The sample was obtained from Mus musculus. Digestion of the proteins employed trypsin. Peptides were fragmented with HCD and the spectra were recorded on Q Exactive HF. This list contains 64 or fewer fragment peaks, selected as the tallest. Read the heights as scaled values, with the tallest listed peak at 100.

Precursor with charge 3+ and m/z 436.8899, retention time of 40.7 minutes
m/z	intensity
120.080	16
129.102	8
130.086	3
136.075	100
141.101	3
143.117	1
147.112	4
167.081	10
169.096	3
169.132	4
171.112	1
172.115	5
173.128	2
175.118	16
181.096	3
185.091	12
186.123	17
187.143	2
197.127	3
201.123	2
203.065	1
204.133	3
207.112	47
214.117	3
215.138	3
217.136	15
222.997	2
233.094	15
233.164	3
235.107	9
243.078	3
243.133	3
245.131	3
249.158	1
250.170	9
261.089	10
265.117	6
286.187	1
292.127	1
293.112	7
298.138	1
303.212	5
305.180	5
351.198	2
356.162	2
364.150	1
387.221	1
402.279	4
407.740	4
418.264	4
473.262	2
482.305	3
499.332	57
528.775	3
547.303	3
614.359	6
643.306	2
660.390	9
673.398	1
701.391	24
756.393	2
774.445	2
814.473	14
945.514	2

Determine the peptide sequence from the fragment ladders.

A neutral mass of 1307.648 Da follows from the precursor at m/z 436.8899 with charge 3+.

With water plus a proton (19.018) as the starting point, the y ladder from the C-terminus reads:
y1 175.118: +156.100 = R
y2 303.212: +128.094 = K
y3 402.279: +99.067 = V
y4 499.332: +97.053 = P
y5 614.359: +115.027 = D
y6 701.391: +87.032 = S
y7 814.473: +113.082 = L/I
y8 945.514: +131.041 = M
MH+ exceeds the last y ion by 363.14, corresponding to residues left unassigned

From a start of one proton (1.007), the b ions read from the N-terminal end:
b2 235.107: +234.100 = a gap (could be A + Y, or F + S, or H + P, in either order)
b3 364.150: +129.043 = E

The steps fix [234.100 Da]EMLSDPVKR, where a mass stands for residues that they leave open. Mass does not tell L from I, so L stands for either.

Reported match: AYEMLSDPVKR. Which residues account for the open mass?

AY weighs 234.100, for the gap of 234.100.
The peptide's calculated mass is 1307.654 Da.

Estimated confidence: 99%
Annotated peaks: 136.075 -> immonium Y, 169.132 -> int(PV-CO), 173.128 -> int(LS-CO), 175.118 -> y1+, 197.127 -> int(PV), 201.123 -> int(LS), 203.065 -> int(SD), 207.112 -> a2+, 217.136 -> int(ML-CO), 233.094 -> int(EM-CO), 235.107 -> b2+, 243.078 -> int(EM-H2O), 245.131 -> int(ML), 250.170 -> y4++, 261.089 -> int(EM), 265.117 -> int(YE-CO), 286.187 -> y2-NH3+, 293.112 -> int(YE), 303.212 -> y2+, 351.198 -> y6++, 364.150 -> b3+, 402.279 -> y3+, 407.740 -> y7++, 473.262 -> y8++, 482.305 -> y4-NH3+, 499.332 -> y4+, 528.775 -> y9-H2O++, 614.359 -> y5+, 701.391 -> y6+, 814.473 -> y7+, 945.514 -> y8+
Likely co-fragmented peptide: NVLELTGK [z=2] - 147.112 -> y1+, 204.133 -> y2+, 214.117 -> b2+, 305.180 -> y3+, 418.264 -> y4+, 547.303 -> y5+, 660.390 -> y6+